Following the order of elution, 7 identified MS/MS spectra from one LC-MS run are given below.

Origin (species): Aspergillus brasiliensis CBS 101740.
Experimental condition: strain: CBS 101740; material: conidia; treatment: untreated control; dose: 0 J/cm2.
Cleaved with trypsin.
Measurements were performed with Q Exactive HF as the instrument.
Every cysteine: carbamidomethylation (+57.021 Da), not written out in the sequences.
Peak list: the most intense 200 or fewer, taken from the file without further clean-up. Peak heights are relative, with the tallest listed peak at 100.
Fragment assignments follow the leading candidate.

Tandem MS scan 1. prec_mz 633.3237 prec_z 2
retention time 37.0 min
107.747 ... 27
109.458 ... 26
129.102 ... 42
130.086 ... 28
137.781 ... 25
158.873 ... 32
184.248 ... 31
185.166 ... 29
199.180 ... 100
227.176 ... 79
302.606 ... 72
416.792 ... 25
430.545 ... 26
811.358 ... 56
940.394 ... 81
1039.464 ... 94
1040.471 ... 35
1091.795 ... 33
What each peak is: y6 at 811.36, y7 +E at 940.39, y8 +V at 1039.46, b2 +LL at 227.18, a2 at 199.18, y8 isotope at 1040.47
Proposed sequence: LLVEYQTDER
Confidence: 0.90

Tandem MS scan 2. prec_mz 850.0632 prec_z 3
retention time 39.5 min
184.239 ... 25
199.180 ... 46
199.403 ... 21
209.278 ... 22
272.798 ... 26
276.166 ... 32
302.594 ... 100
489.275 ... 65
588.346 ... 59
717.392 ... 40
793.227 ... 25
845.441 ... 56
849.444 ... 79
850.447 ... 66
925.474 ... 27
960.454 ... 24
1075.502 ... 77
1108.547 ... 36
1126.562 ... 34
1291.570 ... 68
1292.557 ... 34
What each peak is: y2 +TR at 276.17, y4 +NV at 489.28, y5 +V at 588.35, y6 +E at 717.39, y7 +Q at 845.44, y9 +DD at 1075.50, y11 +SE at 1291.57, b8 at 925.47, b10 +NS at 1126.56, b10-H2O at 1108.55, a2 at 199.18
Proposed sequence: ILQQSHAFNSMSEDDQEVNVTR
Confidence: 0.90

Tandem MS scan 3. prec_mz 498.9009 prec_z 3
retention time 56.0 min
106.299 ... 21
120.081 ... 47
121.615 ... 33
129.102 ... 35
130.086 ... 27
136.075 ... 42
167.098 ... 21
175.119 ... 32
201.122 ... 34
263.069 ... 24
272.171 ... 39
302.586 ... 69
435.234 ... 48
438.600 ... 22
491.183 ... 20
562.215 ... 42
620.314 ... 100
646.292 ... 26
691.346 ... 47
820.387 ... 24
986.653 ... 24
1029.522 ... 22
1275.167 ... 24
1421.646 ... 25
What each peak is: y1 +R at 175.12, y2 +P at 272.17, y3 +Y at 435.23, y5 +GQ at 620.31, y6 +A at 691.35, y7 +E at 820.39, b4 at 491.18, b5 +A at 562.22, a2 at 201.12, int(M[+15.9949]D) at 263.07, imm(Y) at 136.08
Proposed sequence: DLM[+15.9949]DAIEAGQYPR
Confidence: 0.98

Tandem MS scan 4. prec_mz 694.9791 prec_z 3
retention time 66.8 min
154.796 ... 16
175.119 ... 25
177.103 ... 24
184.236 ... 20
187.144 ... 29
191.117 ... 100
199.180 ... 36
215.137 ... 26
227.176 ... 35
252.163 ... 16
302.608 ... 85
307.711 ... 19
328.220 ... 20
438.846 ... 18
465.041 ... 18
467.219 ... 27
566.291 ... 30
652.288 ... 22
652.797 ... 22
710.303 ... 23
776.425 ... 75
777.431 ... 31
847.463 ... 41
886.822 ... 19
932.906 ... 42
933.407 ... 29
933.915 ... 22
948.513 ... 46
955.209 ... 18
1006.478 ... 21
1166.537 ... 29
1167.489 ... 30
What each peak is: y1 +R at 175.12, y3 +YE at 467.22, y4 +V at 566.29, y6 +PI at 776.43, y8 +DD at 1006.48, y10^2+ +HC at 652.29, y15^2+ at 932.91, a2 at 191.12, y6 isotope at 777.43, y15^2+ isotope at 933.41, y15^2+ 2nd isotope at 933.92
Proposed sequence: AFGFELDHCDDPIVYER
Confidence: 0.99

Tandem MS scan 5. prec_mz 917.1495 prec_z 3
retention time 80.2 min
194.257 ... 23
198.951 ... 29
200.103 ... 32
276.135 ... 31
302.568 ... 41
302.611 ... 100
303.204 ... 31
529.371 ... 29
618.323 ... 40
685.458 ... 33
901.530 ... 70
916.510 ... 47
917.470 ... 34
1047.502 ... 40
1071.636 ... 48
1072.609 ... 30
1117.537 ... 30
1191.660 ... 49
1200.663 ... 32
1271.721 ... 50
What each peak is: y3 +GVK at 303.20, y5 +LL at 529.37, y7 +GV at 685.46, y9 +TD at 901.53, y11 +GL at 1071.64, y12 +E at 1200.66, y13 +A at 1271.72, b5 at 618.32, b10 at 1047.50, int(QA) at 200.10, int(FQ) at 276.14
Proposed sequence: NFKEVSGGLDVGFQAEGLTDGVLLGVK
Confidence: 0.90

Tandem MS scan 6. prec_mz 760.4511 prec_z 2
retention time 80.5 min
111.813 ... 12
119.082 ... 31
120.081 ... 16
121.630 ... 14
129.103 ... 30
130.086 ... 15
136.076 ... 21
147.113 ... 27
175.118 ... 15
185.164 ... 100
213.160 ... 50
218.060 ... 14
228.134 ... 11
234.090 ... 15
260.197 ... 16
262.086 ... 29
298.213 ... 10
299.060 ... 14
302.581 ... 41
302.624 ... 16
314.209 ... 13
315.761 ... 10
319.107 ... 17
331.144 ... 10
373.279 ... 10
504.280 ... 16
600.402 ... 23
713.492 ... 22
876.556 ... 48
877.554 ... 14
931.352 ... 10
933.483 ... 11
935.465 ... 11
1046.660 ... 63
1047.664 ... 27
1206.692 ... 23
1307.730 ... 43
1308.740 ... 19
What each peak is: y1 +K at 147.11, y2 +L at 260.20, y3 +I at 373.28, y5 +NI at 600.40, y6 +I at 713.49, y7 +Y at 876.56, y9 +GL at 1046.66, y10 +C at 1206.69, y11 +T at 1307.73, b2 +LV at 213.16, b3 +T at 314.21, y1-H2O at 129.10, y1-NH3 at 130.09, a2 at 185.16, int(CG) at 218.06, int(IN) at 228.13, int(TC-CO) at 234.09, int(TC) at 262.09, int(TCG) at 319.11, int(CGL) at 331.14, int(LYIN) at 504.28, imm(Y) at 136.08, y7 isotope at 877.55, y9 isotope at 1047.66, y11 isotope at 1308.74
Proposed sequence: LVTCGLYINIILK
Confidence: 0.99

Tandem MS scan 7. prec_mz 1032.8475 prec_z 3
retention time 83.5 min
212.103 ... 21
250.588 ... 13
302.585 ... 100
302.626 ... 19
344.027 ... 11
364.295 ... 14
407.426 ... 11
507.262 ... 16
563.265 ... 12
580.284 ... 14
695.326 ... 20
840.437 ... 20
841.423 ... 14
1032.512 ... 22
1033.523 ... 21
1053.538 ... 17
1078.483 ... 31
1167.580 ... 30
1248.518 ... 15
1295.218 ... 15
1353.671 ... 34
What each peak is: y4 at 580.28, y6 +FI at 840.44, y8 +NV at 1053.54, y9 +N at 1167.58, y10 +W at 1353.67, b5 at 507.26, b10 at 1078.48, y4-NH3 at 563.27, int(PN) at 212.10
Proposed sequence: NAAHLVNQDDPNVLEIWNNVFIQYNR
Confidence: 0.90